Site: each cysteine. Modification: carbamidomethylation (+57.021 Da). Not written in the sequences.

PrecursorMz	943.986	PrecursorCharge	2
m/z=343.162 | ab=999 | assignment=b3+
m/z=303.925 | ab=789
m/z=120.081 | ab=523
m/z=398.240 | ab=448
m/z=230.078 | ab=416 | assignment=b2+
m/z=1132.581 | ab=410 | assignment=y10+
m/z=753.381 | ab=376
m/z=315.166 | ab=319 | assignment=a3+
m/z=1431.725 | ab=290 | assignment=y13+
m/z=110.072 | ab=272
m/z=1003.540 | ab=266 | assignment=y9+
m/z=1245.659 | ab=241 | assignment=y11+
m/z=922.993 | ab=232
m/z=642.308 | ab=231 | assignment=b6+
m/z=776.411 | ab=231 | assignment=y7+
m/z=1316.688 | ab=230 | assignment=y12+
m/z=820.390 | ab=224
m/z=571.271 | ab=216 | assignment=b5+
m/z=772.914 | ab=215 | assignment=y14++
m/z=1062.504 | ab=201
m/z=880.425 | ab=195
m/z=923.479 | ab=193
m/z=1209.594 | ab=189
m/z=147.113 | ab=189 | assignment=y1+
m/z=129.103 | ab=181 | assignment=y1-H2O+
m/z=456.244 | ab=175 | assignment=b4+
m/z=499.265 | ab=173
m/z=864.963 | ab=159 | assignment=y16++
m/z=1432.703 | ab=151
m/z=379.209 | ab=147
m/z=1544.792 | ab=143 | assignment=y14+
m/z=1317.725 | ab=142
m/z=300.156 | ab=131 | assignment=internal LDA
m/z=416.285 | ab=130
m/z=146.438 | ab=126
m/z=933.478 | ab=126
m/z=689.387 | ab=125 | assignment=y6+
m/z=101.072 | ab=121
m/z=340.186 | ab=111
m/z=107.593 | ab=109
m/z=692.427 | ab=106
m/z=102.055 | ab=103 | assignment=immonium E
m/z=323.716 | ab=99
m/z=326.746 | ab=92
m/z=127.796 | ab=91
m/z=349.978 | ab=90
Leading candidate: (+43.01)-DAILDALENLSGDELKK (85%)
Chemical formula: C80H135N21O31
Theoretical neutral mass: 1885.9633 Da
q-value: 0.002
Protein's organism: Mus musculus
Measured neutral mass: 1885.957 Da
Stretches of unproven order: N9-L10, G12-K16

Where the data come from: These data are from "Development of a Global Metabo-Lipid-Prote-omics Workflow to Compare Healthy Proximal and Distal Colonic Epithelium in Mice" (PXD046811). Taxonomy: Mus musculus. Experimental condition: genotype: wild type; health: healthy. Digest: trypsin. Fragment spectra were generated by HCD and measured on Q Exactive HF-X.